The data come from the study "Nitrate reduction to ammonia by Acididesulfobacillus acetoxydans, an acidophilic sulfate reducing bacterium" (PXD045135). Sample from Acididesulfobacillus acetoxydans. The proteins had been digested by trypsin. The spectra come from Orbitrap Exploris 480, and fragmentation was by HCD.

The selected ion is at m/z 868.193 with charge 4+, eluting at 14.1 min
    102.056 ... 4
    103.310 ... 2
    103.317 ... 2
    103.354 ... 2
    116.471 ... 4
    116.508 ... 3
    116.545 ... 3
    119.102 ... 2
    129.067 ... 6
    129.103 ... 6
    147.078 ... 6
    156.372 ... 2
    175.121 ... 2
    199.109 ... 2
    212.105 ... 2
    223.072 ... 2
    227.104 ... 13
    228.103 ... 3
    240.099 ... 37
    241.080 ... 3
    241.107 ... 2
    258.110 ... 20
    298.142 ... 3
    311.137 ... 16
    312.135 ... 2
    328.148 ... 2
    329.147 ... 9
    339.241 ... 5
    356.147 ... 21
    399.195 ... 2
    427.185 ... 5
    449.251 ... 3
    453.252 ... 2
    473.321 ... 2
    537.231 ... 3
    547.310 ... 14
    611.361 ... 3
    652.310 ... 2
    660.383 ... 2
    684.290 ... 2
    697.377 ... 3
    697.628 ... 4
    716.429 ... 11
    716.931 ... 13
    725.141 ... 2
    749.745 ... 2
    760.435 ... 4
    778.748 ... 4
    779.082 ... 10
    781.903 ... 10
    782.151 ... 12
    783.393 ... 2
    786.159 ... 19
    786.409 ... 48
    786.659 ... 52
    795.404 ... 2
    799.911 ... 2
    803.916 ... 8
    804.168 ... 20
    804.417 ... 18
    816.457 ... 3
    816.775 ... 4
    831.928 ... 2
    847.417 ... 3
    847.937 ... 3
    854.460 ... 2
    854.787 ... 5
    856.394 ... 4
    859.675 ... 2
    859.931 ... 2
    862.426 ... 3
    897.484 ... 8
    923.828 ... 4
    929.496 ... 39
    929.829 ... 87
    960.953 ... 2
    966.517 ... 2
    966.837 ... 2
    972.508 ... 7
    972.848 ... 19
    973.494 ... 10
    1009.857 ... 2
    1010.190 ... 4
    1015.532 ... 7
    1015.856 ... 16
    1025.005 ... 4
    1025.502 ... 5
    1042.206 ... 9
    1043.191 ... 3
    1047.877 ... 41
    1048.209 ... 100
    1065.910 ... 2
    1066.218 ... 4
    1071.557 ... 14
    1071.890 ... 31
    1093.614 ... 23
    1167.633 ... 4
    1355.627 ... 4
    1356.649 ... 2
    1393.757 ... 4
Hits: {"EQAPEEPQNLSTNRDEAEPLKPVHTGEKIGR": 0.99}
Formula: C146H237N45O53 | Theoretical neutral mass: 3468.7233 Da | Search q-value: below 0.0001 | Taxon: Acididesulfobacillus acetoxydans | Stretches of unproven order: E1-Q2, P7-Q8, N9-L10, T12-E16, A17-E18, P19-L20, P22-V23, T25-E27, K28-G30
Annotation:
- y1 +R, 175.121
- y4 +KIG, 473.321
- y7 +TGE, 760.435
- y8 +H, 897.484
- y8^2, 449.251
- y10 +PV, 1093.614
- y10^2, 547.310
- y11^2 +K, 611.361
- y13^2 +PL, 716.429
- y15^2 +AE, 816.457
- y20^3, 749.745
- y21^2 +S, 1167.633
- y21^3, 778.748
- y23^3 +NL, 854.460
- y25^2 +PQ, 1393.757
- y25^3, 929.496
- y26^3 +E, 972.508
- y27^3 +E, 1015.532
- y28^3 +P, 1047.877
- y28^4, 786.159
- y29^3 +A, 1071.557
- y29^4, 803.916
- b2 +EQ, 258.110
- b3 +A, 329.147
- b6 +PEE, 684.290
- b2-H2O, 240.099
- b2-NH3, 241.080
- b3-H2O, 311.137
- b5-H2O, 537.231
- a1, 102.056
- int. APE, 298.142
- int. PLK, 339.241
- int. PEE, 356.147
- int. APEE, 427.185
- int. PQNL, 453.252
- y13^2 iso1, 716.931
- y21^3 iso1, 779.082
- y28^4 iso1, 786.409
- y28^4 iso2, 786.659
- y29^4 iso1, 804.168
- y29^4 iso2, 804.417
- y23^3 iso1, 854.787
- y25^3 iso1, 929.829
- y26^3 iso1, 972.848
- y28^3 iso1, 1048.209
- y29^3 iso1, 1071.890